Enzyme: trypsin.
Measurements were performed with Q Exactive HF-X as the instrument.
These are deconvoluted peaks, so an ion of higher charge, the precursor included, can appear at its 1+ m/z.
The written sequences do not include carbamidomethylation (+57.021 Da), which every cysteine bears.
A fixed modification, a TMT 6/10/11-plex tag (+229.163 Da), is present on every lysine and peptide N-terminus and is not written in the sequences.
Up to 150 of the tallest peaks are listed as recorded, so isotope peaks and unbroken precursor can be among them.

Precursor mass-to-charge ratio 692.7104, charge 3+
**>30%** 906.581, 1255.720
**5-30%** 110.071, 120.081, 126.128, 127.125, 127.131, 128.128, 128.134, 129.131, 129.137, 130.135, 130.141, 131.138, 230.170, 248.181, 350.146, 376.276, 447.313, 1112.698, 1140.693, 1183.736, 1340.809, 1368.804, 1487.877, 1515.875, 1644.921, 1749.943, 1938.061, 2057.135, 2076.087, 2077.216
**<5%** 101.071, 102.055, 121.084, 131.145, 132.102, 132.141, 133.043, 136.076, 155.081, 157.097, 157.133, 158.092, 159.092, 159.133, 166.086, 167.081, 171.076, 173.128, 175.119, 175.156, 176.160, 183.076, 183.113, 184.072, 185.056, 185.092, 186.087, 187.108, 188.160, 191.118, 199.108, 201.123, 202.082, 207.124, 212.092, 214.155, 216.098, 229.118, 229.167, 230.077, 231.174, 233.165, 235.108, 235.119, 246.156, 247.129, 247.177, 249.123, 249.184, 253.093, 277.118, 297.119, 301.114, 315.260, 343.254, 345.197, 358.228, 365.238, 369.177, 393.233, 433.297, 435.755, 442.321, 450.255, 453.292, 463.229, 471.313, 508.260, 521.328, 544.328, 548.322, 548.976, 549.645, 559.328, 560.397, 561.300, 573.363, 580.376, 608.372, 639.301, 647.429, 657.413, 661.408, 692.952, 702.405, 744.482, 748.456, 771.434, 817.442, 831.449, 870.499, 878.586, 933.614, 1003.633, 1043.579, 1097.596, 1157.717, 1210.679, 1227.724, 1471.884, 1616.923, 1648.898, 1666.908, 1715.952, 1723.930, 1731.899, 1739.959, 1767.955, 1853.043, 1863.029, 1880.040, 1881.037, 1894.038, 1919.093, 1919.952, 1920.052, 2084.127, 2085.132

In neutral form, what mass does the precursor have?
From (m/z − 1.00728) × 3 we get 2075.109 Da.

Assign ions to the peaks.
132.102 y1 +L, 247.129 y2 +D, 393.233 b1 +Y, 450.255 b2 +G, 906.581 b4 +VK, 1003.633 b5 +P, 1140.693 b6 +H, 1255.720 b7 +D, 1368.804 b8 +I, 1515.875 b9 +F, 1644.921 b10 +E, 1715.952 b11 +A, 229.118 y2-H2O, 365.238 a1, 521.328 a3, 878.586 a4, 1112.698 a6, 1227.724 a7, 1340.809 a8, 1487.877 a9, 1616.923 a10, 157.097 int. GV, 158.092 int. AN-CO, 186.087 int. AN, 202.082 int. ND-CO, 207.124 int. PH-CO, 230.077 int. ND, 235.119 int. PH, 249.123 int. FE-CO, 253.093 int. HD, 277.118 int. FE, 301.114 int. AND, 350.146 int. PHD, 463.229 int. PHDI, 102.055 Imm-E, 110.071 Imm-H, 120.081 Imm-F, 136.076 Imm-Y, 230.170 whole tag, 126.128 tag reporter, 127.125 tag reporter, 127.131 tag reporter, 128.128 tag reporter, 128.134 tag reporter, 129.131 tag reporter, 129.137 tag reporter, 130.135 tag reporter, 130.141 tag reporter, 131.138 tag reporter, 131.145 tag reporter, 121.084 Imm-F isotope, 132.141 tag reporter isotope, 231.174 whole tag isotope

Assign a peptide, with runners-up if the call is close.
YGVKPHDIFEANDL
Certainty: 0.99

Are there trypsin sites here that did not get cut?
The peptide contains none.

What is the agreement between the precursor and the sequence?
Error in ppm: 0.0 (calculated m/z 692.7104).